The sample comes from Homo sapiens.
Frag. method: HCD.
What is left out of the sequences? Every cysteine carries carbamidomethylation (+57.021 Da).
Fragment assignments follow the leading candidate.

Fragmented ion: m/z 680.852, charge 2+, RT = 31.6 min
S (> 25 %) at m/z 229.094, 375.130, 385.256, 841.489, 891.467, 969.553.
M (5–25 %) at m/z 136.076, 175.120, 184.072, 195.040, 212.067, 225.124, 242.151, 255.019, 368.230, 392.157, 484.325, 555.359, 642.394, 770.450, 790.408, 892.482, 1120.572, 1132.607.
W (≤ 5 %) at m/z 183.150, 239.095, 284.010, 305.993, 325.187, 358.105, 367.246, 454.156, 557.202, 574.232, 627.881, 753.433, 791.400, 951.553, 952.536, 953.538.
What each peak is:
immonium Y: 136.076
y1: 175.120
b2-17: 212.067
b2: 229.094
y3-18: 367.246
y3-17: 368.230
b3-17: 375.130
y3: 385.256
b3: 392.157
y4: 484.325
y5: 555.359
b5-17: 574.232
y6: 642.394
y7-17: 753.433
y7: 770.450
y8: 841.489
y9: 969.553
y10: 1132.607
Candidate sequences:
#1 NNYQAQSAVPLR - confident
Monoisotopic mass: 1359.6895 Da | Cleavages seen: 9 of 11 | Source protein: Alkaline phosphatase, tissue-nonspecific isozyme (ALPL, P05186) | Measured neutral mass: 1359.689 Da